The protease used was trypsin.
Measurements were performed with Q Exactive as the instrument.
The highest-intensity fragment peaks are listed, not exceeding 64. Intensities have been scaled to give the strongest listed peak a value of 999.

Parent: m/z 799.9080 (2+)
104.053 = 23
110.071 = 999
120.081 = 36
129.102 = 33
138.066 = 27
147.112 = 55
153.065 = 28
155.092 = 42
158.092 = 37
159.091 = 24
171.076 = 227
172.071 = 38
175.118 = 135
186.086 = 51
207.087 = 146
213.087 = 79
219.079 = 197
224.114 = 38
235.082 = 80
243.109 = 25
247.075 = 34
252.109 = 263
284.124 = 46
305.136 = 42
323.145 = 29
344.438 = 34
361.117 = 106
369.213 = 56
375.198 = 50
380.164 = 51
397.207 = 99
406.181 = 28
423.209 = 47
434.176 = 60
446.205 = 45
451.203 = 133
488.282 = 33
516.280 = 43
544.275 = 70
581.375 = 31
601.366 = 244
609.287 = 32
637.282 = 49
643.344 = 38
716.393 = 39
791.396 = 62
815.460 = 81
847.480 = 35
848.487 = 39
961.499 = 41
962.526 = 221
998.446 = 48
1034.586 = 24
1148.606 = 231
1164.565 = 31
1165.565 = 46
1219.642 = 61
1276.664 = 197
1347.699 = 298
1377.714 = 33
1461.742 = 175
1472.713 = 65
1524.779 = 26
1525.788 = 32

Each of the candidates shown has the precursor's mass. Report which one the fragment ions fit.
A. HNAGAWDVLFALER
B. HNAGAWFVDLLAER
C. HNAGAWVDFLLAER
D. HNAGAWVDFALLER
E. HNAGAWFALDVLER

Option B, HNAGAWFVDLLAER. The number of matched b and y ions is 13 for A, 18 for B, 16 for C, 14 for D and 13 for E.

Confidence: secure
Peak assignments: imm(H) 110.071; imm(F) 120.081; y(1)-NH3+ 158.092; imm(W) 159.091; y(1)+ 175.118; internal NA 186.086; a(2)+ 224.114; b(2)-NH3+ 235.082; internal NAG 243.109; b(2)+ 252.109; b(3)-H2O+ 305.136; b(3)+ 323.145; y(3)+ 375.198; b(4)+ 380.164; a(5)+ 423.209; b(5)-NH3+ 434.176; b(5)+ 451.203; y(4)+ 488.282; y(5)+ 601.366; a(6)+ 609.287; b(6)+ 637.282; y(6)+ 716.393; precursor-NH3++ 791.396; y(7)+ 815.460; y(8)+ 962.526; b(9)+ 998.446; y(9)+ 1148.606; y(10)+ 1219.642; y(11)+ 1276.664; y(12)+ 1347.699; y(13)+ 1461.742